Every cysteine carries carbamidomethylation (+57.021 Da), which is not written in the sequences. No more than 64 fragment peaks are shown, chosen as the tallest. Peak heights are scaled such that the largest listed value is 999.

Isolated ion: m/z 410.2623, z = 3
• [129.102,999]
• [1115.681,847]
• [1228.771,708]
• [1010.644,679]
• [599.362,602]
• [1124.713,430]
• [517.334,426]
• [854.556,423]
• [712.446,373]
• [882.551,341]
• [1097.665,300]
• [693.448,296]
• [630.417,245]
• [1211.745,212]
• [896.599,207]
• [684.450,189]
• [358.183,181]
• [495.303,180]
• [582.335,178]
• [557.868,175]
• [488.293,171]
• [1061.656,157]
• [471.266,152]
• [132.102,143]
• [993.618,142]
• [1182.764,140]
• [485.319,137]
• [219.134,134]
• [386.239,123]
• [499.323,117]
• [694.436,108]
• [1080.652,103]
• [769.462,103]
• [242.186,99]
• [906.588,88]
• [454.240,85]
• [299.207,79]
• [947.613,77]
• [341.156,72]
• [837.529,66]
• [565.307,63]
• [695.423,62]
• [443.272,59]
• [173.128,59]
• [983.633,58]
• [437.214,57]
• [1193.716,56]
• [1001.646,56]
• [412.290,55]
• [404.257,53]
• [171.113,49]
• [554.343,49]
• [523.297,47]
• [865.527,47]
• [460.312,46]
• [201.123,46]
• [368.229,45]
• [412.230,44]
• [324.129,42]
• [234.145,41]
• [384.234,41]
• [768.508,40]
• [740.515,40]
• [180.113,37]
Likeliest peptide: NSRIKLGLKSL
P(correct): 0.50
Runners-up: NSRIKLGIKSL, 0.50
What each peak is for the first candidate:
| m/z | ion |
|---|---|
| 132.102 | y1 |
| 219.134 | y2 |
| 460.312 | y4 |
| 517.334 | y5 |
| 630.417 | y6 |
| 557.868 | y10++ |
| 358.183 | b3 |
| 471.266 | b4 |
| 599.362 | b5 |
| 712.446 | b6 |
| 769.462 | b7 |
| 882.551 | b8 |
| 1010.644 | b9 |
| 201.123 | y2-H2O |
| 499.323 | y5-H2O |
| 341.156 | b3-NH3 |
| 454.240 | b4-NH3 |
| 582.335 | b5-NH3 |
| 694.436 | b6-H2O |
| 695.423 | b6-NH3 |
| 865.527 | b8-NH3 |
| 993.618 | b9-NH3 |
| 1080.652 | b10-NH3 |
| 443.272 | a4 |
| 684.450 | a6 |
| 854.556 | a8 |
| 404.257 | parent-H2O+++ |
| 1228.771 | parent |
| 171.113 | internal-LG |
| 242.186 | internal-IK |
| 299.207 | internal-KLG |
| 386.239 | internal-GLKS |
| 412.290 | internal-IKLG |
| 485.319 | internal-SRIK |

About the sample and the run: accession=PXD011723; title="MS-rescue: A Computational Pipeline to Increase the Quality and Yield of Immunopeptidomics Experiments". The sample was sourced from Homo sapiens. The peptides went into the measurement without being digested by a protease. MS instrument: Orbitrap Fusion Lumos.